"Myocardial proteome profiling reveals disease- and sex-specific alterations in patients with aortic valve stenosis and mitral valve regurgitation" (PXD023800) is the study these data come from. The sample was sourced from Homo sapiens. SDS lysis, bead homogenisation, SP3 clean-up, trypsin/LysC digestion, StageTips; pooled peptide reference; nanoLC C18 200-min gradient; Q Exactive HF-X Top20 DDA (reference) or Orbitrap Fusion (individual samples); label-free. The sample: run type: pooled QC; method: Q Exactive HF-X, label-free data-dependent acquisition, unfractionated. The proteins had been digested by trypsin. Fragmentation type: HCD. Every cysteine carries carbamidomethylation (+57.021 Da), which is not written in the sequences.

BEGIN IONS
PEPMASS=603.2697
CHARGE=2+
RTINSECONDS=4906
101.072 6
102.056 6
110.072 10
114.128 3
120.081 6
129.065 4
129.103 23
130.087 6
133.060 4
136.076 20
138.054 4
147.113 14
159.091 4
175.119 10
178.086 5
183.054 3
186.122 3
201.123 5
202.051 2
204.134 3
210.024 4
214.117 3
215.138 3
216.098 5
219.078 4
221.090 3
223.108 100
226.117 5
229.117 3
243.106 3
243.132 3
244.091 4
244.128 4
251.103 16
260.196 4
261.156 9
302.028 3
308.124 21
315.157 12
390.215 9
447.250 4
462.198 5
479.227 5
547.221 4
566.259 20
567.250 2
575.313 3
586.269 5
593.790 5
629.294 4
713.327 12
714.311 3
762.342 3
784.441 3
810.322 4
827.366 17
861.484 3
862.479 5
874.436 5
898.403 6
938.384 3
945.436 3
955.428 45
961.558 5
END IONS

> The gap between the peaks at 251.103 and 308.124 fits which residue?
Measured gap 57.021 versus residue mass 57.021: a match to glycine (G).

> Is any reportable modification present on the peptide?
Yes, dioxidation on W8.

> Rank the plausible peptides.
SYGANFSW[Dioxidation]NK - probable

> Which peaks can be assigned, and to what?
101.072 is internal-GA-CO; 120.081 is Imm-F; 129.065 is internal-GA; 129.103 is y1-H2O; 130.087 is y1-NH3; 136.076 is Imm-Y; 147.113 is y1; 159.091 is Imm-W; 223.108 is a2; 244.128 is y2-NH3; 251.103 is b2; 261.156 is y2; 308.124 is b3; 462.198 is y3-NH3; 479.227 is y3; 566.259 is y4; 713.327 is y5; 827.366 is y6; 898.403 is y7; 955.428 is y8